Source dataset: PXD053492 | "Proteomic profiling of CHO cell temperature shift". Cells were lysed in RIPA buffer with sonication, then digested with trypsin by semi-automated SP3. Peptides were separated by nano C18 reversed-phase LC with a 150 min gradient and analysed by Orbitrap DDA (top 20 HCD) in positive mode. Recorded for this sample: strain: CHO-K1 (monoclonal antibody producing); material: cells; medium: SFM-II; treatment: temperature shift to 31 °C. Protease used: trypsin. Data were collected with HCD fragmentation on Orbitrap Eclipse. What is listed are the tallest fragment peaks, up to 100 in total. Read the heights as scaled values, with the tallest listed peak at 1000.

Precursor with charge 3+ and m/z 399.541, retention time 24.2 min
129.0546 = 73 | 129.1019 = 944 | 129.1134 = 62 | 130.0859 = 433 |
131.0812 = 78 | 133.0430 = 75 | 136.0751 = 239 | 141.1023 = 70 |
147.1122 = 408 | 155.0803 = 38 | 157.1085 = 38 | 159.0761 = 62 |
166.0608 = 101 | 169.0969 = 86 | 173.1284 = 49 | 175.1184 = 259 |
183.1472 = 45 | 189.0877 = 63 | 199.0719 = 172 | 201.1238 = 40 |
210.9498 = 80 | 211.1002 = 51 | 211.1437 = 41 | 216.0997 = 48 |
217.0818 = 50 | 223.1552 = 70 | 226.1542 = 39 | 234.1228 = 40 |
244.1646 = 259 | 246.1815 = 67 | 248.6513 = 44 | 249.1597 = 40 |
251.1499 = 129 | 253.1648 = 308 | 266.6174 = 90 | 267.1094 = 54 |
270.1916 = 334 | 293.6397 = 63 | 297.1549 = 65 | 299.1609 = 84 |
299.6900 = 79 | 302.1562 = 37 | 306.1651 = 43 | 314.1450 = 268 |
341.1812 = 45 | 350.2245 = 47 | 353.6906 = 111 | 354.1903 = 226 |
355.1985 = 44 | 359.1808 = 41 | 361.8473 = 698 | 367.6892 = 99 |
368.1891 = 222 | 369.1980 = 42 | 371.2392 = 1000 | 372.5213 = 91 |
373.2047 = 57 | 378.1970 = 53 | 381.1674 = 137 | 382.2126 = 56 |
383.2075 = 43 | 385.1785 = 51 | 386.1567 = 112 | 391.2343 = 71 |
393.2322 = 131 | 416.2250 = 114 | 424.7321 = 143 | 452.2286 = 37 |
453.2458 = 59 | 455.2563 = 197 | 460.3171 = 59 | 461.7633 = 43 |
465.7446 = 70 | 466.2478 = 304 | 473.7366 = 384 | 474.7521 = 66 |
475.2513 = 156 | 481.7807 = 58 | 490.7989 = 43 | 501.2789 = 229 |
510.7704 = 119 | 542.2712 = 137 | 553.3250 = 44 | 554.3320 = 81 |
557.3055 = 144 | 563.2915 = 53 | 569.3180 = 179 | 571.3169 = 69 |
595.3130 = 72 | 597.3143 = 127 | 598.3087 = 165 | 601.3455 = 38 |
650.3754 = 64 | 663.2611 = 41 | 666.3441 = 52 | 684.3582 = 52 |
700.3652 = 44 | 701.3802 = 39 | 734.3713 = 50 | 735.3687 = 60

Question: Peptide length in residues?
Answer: 11 amino acid residues.

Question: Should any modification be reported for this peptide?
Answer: The answer is no.

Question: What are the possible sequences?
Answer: ASEPKDPVEPK, 99%

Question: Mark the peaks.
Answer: 129.1019 y1-H2O | 130.0859 y1-NH3 | 131.0812 a2 | 147.1122 y1 | 159.0761 b2 | 226.1542 y2-H2O | 244.1646 y2 | 355.1985 y3-H2O | 373.2047 y3 | 385.1785 b4 | 455.2563 y8++ | 510.7704 y9-H2O++ | 563.2915 y10++ | 569.3180 y5 | 666.3441 y6-H2O | 684.3582 y6

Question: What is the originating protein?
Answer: G/T mismatch-specific thymine DNA glycosylase (Tdg, A0A9J7J4M7), residues 71 to 81 (other genes whose proteins hold it: 5).

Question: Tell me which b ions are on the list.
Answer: b2 and b4.

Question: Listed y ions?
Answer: y1, y2, y3, y5, y6, y8 and y10.

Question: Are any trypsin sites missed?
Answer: 1, after K5.